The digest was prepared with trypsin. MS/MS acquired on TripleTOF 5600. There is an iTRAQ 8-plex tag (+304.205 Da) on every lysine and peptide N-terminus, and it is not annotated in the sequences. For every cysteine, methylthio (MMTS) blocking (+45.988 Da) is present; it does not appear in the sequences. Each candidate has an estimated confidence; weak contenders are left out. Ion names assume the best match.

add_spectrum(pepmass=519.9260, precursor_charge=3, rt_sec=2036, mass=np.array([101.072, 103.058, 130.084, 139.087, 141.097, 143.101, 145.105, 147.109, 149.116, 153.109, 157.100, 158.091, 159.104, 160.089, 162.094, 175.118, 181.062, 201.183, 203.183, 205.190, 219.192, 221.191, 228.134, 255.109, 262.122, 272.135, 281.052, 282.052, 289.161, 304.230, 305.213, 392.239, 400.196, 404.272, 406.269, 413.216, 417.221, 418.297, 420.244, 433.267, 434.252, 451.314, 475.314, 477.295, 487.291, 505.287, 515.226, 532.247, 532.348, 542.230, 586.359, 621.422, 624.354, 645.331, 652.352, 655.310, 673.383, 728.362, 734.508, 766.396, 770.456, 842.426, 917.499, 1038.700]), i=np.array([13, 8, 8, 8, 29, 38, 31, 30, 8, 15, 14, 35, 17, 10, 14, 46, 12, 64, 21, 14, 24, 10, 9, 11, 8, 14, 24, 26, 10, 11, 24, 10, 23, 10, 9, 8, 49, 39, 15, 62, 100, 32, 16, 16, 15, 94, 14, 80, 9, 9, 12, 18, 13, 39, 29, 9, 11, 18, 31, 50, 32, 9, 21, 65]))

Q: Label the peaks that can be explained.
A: 434.252 -> b1 | 505.287 -> b2 | 532.247 -> y4 | 766.396 -> b4 | 417.221 -> y3 | 175.118 -> y1 | 645.331 -> y5 | 158.091 -> y1-NH3 | 652.352 -> b3 | 305.213 -> intact tag | 400.196 -> y3-NH3 | 728.362 -> y6-CH4SO | 477.295 -> a2 | 487.291 -> b2-H2O | 515.226 -> y4-NH3 | 272.135 -> y2-NH3 | 101.072 -> imm. Q | 624.354 -> a3 | 289.161 -> y2

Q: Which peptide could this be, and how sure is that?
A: EAFNM(+15.99)IDQNR - 99%